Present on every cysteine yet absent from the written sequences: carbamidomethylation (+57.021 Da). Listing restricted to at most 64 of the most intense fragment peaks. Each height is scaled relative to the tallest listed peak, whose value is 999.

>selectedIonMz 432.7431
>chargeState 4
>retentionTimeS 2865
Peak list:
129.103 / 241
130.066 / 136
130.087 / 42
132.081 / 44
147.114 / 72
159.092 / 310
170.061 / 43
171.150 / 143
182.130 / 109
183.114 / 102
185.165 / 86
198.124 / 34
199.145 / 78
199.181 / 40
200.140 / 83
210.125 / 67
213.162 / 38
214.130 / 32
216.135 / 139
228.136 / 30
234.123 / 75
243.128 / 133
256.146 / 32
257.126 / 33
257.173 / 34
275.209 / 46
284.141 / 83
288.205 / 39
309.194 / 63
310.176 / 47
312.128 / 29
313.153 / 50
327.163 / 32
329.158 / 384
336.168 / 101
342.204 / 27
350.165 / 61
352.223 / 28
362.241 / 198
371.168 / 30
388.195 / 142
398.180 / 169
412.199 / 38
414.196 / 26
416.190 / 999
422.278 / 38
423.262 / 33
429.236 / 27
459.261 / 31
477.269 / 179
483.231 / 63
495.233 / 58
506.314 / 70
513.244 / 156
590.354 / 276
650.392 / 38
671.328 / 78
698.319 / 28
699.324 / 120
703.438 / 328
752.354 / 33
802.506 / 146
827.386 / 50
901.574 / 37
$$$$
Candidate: RGDSPWQVVLLDSKK (99%)
Modified residues: none; Elemental formula: C77H126N22O23; Error: +3.9 ppm; Matched intensity: 79%; Protein: Vitamin K-dependent protein C (PROC, P04070); Position in protein: 220-234; Taxon: Homo sapiens; Measured neutral mass: 1726.943 Da
Fragment annotation: y1 at 147.114, y2 at 275.209, y3 at 362.241, y4 at 477.269, y5 at 590.354, y6 at 703.438, y6++ at 352.223, y7 at 802.506, y8 at 901.574, b2 at 214.130, b3 at 329.158, b4 at 416.190, b5 at 513.244, b5++ at 257.126, b6 at 699.324, b6++ at 350.165, b7 at 827.386, b7++ at 414.196, y1-H2O at 129.103, y1-NH3 at 130.087, y4-H2O at 459.261, y9-H2O++ at 506.314, b3-NH3 at 312.128, b4-H2O at 398.180, b5-H2O at 495.233, a4 at 388.195, a6 at 671.328, internal VV-CO at 171.150, internal VL-CO at 185.165, internal SK-H2O at 198.124, internal VV at 199.145, internal QV-CO at 200.140, internal VL at 213.162, internal SK at 216.135, internal QV at 228.136, internal PW-CO at 256.146, internal PW at 284.141, internal LLD at 342.204, internal PWQ at 412.199, internal LLDS at 429.236, immonium W at 159.092

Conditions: The sample was sourced from Homo sapiens. Enzyme used for proteolysis: trypsin. Fragmentation technique: HCD.